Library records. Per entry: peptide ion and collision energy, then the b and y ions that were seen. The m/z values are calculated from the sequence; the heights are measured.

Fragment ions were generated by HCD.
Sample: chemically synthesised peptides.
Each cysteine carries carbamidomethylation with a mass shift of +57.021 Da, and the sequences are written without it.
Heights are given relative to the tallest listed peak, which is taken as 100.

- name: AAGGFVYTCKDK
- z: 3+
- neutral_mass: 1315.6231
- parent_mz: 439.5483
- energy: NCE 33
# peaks
mz=814.3763 int=100 y6;
mz=651.3130 int=56 y5;
mz=143.0815 int=39 b2;
mz=913.4448 int=37 y7;
mz=147.1128 int=30 y1;
mz=550.2654 int=29 y4;
mz=587.7817 int=21 y10^2;
mz=390.2347 int=17 y3;
mz=457.2260 int=16 y7^2;
mz=623.3002 int=9 y11^2;
mz=407.6918 int=9 y6^2;
mz=530.7603 int=9 y8^2;
mz=559.2710 int=8 y9^2;
mz=200.1030 int=4 b3;
mz=1060.5132 int=3 y8;
mz=257.1244 int=2 b4

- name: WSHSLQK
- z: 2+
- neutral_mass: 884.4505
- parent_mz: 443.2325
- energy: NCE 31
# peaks
mz=699.3784 int=100 y6;
mz=147.1128 int=80 y1;
mz=612.3464 int=71 y5;
mz=306.6768 int=66 y5^2;
mz=475.2875 int=57 y4;
mz=350.1928 int=40 y6^2;
mz=274.1186 int=28 b2;
mz=388.2554 int=15 y3;
mz=275.1714 int=15 y2;
mz=411.1775 int=14 b3;
mz=611.2936 int=13 b5;
mz=498.2096 int=11 b4;
mz=739.3522 int=6 b6;
mz=306.1505 int=4 b5^2

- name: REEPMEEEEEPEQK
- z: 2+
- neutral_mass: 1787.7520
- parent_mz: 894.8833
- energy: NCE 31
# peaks
mz=1288.4998 int=100 b10;
mz=501.2667 int=79 y4;
mz=1159.4572 int=32 b9;
mz=1514.5951 int=32 b12;
mz=275.1714 int=28 y2;
mz=415.1936 int=20 b3;
mz=1030.4146 int=15 b8;
mz=772.3294 int=14 b6;
mz=630.3093 int=14 y5;
mz=901.3720 int=13 b7;
mz=147.1128 int=11 y1;
mz=1374.5730 int=10 y11;
mz=1642.6537 int=7 b13;
mz=643.2868 int=6 b5;
mz=888.3945 int=5 y7;
mz=1017.4371 int=5 y8;
mz=759.3519 int=5 y6;
mz=286.1510 int=3 b2;
mz=644.7535 int=2 b10^2;
mz=580.2322 int=2 b9^2

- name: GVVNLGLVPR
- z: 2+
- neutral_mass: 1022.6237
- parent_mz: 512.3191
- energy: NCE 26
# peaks
mz=541.3456 int=100 y5;
mz=768.4727 int=51 y7;
mz=654.4297 int=29 y6;
mz=272.1717 int=26 y2;
mz=371.2401 int=18 y3;
mz=867.5411 int=18 y8;
mz=157.0972 int=16 b2;
mz=484.3242 int=13 y4;
mz=483.2926 int=10 b5;
mz=256.1656 int=10 b3;
mz=434.2742 int=8 y8^2;
mz=370.2085 int=7 b4;
mz=752.4665 int=3 b8;
mz=653.3981 int=3 b7;
mz=175.1190 int=2 y1;
mz=384.7400 int=2 y7^2;
mz=327.7185 int=2 y6^2;
mz=540.3140 int=1 b6;
mz=483.8084 int=1 y9^2

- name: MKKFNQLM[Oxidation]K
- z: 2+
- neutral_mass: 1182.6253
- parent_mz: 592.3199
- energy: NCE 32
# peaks
mz=924.4971 int=100 y7;
mz=796.4022 int=73 y6;
mz=260.1427 int=53 b2;
mz=462.7522 int=47 y7^2;
mz=526.7997 int=43 y8^2;
mz=294.1482 int=39 y2;
mz=147.1128 int=25 y1;
mz=649.3338 int=25 y5;
mz=535.2908 int=18 y4;
mz=535.3061 int=18 b4;
mz=890.4917 int=17 b7;
mz=388.2377 int=11 b3;
mz=1052.5922 int=10 y8;
mz=777.4076 int=9 b6;
mz=407.2323 int=7 y3;
mz=1037.5271 int=6 b8

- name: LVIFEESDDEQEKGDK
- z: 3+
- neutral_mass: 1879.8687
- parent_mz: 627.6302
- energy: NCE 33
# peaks
mz=213.1598 int=100 b2;
mz=778.3234 int=64 y13^2;
mz=704.7892 int=36 y12^2;
mz=1150.4858 int=32 y10;
mz=834.8654 int=31 y14^2;
mz=319.1612 int=30 y3;
mz=1279.5284 int=24 y11;
mz=447.2562 int=24 y4;
mz=640.2679 int=23 y11^2;
mz=575.7466 int=20 y10^2;
mz=147.1128 int=17 y1;
mz=1408.5710 int=16 y12;
mz=1063.4539 int=15 y9;
mz=948.4269 int=15 y8;
mz=833.4000 int=14 y7;
mz=704.3574 int=11 y6;
mz=326.2438 int=10 b3;
mz=576.2988 int=8 y5;
mz=532.2305 int=5 y9^2;
mz=474.7171 int=5 y8^2;
mz=884.3996 int=5 y15^2;
mz=1555.6394 int=5 y13;
mz=262.1397 int=4 y2;
mz=417.2036 int=2 y7^2

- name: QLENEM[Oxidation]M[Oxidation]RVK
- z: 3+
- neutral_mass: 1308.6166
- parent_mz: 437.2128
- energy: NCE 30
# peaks
mz=470.2230 int=100 y7^2;
mz=534.7443 int=100 y8^2;
mz=413.2015 int=36 y6^2;
mz=147.1128 int=34 y1;
mz=485.2354 int=26 b4;
mz=549.3177 int=25 y4;
mz=348.6802 int=21 y5^2;
mz=591.2863 int=20 y9^2;
mz=402.2823 int=19 y3;
mz=696.3531 int=13 y5;
mz=246.1812 int=12 y2;
mz=582.2628 int=8 b9^2;
mz=242.1499 int=5 b2;
mz=275.1625 int=4 y4^2;
mz=825.3958 int=3 y6

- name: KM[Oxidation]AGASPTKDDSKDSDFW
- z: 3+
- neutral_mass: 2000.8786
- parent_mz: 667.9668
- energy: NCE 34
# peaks
mz=205.0972 int=100 y1;
mz=562.2654 int=47 b6;
mz=352.1656 int=45 y2;
mz=276.1376 int=16 b2;
mz=825.8674 int=16 b16^2;
mz=760.3658 int=16 b8;
mz=475.2333 int=14 b5;
mz=1114.4324 int=14 y9;
mz=899.4016 int=9 b17^2;
mz=720.8175 int=9 y12^2;
mz=884.3785 int=8 y7;
mz=768.3539 int=7 b15^2;
mz=863.8814 int=7 y16^2;
mz=797.3464 int=7 y6;
mz=621.7673 int=7 y10^2;
mz=502.2475 int=6 b10^2;
mz=724.8380 int=6 b14^2;
mz=659.3181 int=6 b7;
mz=1242.5273 int=6 y10;
mz=937.3991 int=5 y17^2;
mz=603.2770 int=5 b12^2;
mz=999.4054 int=5 y8;
mz=559.7610 int=5 b11^2;
mz=672.2911 int=5 y11^2;
mz=347.1747 int=4 b3;
mz=828.3629 int=4 y15^2;
mz=1118.5146 int=3 b11;
mz=1440.6278 int=3 y12;
mz=404.1962 int=3 b4